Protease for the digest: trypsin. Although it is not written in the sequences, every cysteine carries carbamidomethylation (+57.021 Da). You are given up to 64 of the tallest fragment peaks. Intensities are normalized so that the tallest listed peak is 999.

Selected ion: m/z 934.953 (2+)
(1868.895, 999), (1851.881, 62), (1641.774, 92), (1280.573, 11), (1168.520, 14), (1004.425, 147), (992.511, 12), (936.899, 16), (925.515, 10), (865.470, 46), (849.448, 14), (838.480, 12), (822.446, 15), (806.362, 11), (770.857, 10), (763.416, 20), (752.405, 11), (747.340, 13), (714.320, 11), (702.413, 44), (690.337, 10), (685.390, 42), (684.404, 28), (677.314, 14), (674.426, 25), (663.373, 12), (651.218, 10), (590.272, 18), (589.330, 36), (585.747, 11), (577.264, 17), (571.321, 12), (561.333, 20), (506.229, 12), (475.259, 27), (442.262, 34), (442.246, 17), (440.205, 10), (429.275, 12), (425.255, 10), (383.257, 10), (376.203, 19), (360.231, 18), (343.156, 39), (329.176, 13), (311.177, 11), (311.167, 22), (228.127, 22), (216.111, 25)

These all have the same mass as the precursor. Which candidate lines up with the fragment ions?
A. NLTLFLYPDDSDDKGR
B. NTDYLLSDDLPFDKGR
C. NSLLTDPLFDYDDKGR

Choice A (NLTLFLYPDDSDDKGR).

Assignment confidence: 0.99
What each peak is: 311.17 b_3-H2O, 329.18 b_3, 360.23 y_3, 442.26 b_4, 475.26 y_4, 561.33 a_5, 571.32 b_5-H2O, 589.33 b_5, 677.31 y_6, 684.40 b_6-H2O, 685.39 b_6-NH3, 702.41 b_6, 714.32 y_12²⁺, 770.86 y_13²⁺, 865.47 b_7, 1004.43 y_9, 1280.57 y_11, 1641.77 y_14, 1868.90 prec